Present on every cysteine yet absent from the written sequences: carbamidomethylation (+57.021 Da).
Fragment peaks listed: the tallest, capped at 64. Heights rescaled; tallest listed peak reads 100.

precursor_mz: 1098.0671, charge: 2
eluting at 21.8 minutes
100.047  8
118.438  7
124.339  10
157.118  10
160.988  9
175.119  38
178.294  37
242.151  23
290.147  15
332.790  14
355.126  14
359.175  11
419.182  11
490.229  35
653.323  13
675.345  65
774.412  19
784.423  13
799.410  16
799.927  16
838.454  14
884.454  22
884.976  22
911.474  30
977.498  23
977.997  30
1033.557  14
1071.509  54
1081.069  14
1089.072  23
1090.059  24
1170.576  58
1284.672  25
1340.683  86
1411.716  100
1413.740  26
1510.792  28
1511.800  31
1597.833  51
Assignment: LQGEGLSVAGIVCHVGKAEDR 0.99
Chemical formula: C92H155N29O31S
Theoretical neutral mass: 2194.1165 Da
Error: +1.5 ppm
Backbone bonds with an ion: 14 of 20
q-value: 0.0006
Organism: Homo sapiens
Observed mass: 2194.120 Da
Residues whose order the peaks leave open: L1-Q2, G3-E4, G5-L6, G10-I11, G16-K17, A18-E19
Fragment matches: y1 +R at 175.12; y2 +D at 290.15; y4 +AE at 490.23; y6 +GK at 675.35; y7 +V at 774.41; y8 +H at 911.47; y9 +C at 1071.51; y10 +V at 1170.58; y12 +GI at 1340.68; y13 +A at 1411.72; y14 +V at 1510.79; y15 +S at 1597.83; y15^2+ at 799.41; y17^2+ +GL at 884.45; y19^2+ +GE at 977.50; b2 +LQ at 242.15; b8 at 784.42; b13 at 1284.67; p-H2O^2+ at 1089.07; y19^2+ 13C at 978.00; y14 13C at 1511.80

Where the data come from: Material from Homo sapiens was analysed. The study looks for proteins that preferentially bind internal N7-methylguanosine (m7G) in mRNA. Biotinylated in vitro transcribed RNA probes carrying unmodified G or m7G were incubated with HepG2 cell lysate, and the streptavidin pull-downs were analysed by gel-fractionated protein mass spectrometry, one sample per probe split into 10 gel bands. Enzymatic digestion was performed using trypsin. Mass spectrometer: Orbitrap Fusion Lumos.